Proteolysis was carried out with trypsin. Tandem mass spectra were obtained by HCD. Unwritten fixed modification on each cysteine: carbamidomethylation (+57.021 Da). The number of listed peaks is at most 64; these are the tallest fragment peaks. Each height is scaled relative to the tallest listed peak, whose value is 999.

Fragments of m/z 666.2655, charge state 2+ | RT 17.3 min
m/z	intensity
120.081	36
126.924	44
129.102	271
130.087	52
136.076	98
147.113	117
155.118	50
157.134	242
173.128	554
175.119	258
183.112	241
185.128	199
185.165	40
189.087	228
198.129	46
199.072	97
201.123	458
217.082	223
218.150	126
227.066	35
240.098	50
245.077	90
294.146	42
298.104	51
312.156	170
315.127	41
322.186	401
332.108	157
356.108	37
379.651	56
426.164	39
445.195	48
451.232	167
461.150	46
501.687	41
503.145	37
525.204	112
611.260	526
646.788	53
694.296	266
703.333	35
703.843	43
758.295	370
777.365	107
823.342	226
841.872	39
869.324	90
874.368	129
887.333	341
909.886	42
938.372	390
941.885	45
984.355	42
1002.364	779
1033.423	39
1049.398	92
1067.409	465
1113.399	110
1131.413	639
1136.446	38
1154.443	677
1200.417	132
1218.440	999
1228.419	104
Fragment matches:
* 175.12 = y1
* 322.19 = y2
* 451.23 = y3
* 611.26 = y4
* 758.30 = y5
* 379.65 = y5^2+
* 887.33 = y6
* 1002.36 = y7
* 501.69 = y7^2+
* 1131.41 = y8
* 1218.44 = y9
* 201.12 = b2
* 445.20 = b4
* 694.30 = y5-64
* 823.34 = y6-64
* 869.32 = y6-18
* 938.37 = y7-64
* 984.36 = y7-18
* 1067.41 = y8-64
* 1113.40 = y8-18
* 1154.44 = y9-64
* 1200.42 = y9-18
* 183.11 = b2-18
* 312.16 = b3-18
* 173.13 = a2
* 189.09 = int SE-28
* 199.07 = int SE-18
* 217.08 = int SE
* 227.07 = int ED-18
* 245.08 = int ED
* 332.11 = int SED
* 461.15 = int SEDE
* 120.08 = imm. F
ID: ISEDEM[+15.9949]CEFR
Certainty: confident
Alternative assignments: none in contention
Modified residues: oxidation on M6; Molecular formula: C53H82N14O22S2; Share of listed intensity explained: 79%; Cleavages seen: 9 of 9; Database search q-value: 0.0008; Measured neutral mass: 1330.516 Da; Order not fixed by the main ion series: none